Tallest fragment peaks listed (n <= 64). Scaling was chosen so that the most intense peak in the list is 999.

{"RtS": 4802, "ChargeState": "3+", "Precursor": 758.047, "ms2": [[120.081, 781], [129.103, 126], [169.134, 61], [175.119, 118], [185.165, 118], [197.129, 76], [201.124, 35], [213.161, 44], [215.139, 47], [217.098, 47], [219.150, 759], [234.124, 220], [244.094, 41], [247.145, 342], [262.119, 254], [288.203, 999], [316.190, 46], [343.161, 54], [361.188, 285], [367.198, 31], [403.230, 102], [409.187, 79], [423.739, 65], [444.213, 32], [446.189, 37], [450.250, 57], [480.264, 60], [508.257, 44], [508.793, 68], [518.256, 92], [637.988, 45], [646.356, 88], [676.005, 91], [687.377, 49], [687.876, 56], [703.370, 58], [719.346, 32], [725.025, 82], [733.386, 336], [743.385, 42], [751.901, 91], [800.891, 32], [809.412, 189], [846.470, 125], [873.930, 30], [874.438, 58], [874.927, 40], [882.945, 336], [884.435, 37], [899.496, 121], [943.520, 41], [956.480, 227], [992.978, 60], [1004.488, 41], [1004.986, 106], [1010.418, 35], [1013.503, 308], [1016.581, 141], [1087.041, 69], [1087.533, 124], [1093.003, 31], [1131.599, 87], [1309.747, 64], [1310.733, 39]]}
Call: VFNFFDENKDGLISKDDLR - 0.99
Modifications: none; Intensity explained: 84%; Precursor neutral mass: 2271.119 Da; Residues the ladder does not order: N8-K9, G11-L12
Fragment ions:
120.081  immonium F
175.119  y1
201.124  IS internal
219.150  a2
234.124  FN-CO internal
244.094  EN internal
247.145  b2
262.119  FN internal
288.203  y2
361.188  b3
367.198  y6^2
403.230  y3
409.187  FNF internal
423.739  y7^2
446.189  SKDD internal
480.264  a4
508.257  b4
508.793  y9^2
518.256  y4
637.988  y16^3
646.356  y5
676.005  y17^3
687.377  y12^2
687.876  y12^2 isotope
725.025  y18^3
733.386  y6
743.385  y13-NH3^2
751.901  y13^2
800.891  y14-NH3^2
809.412  y14^2
846.470  y7
873.930  y15-H2O^2
874.438  y15-NH3^2
882.945  y15^2
956.480  y16^2
992.978  b17^2
1004.488  y17-H2O^2
1004.986  y17-NH3^2
1013.503  y17^2
1016.581  y9
1087.041  y18^2
1131.599  y10

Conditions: Organism of origin: Marchantia polymorpha. Digestion of the proteins employed trypsin. How were the spectra acquired? On Q Exactive, using HCD.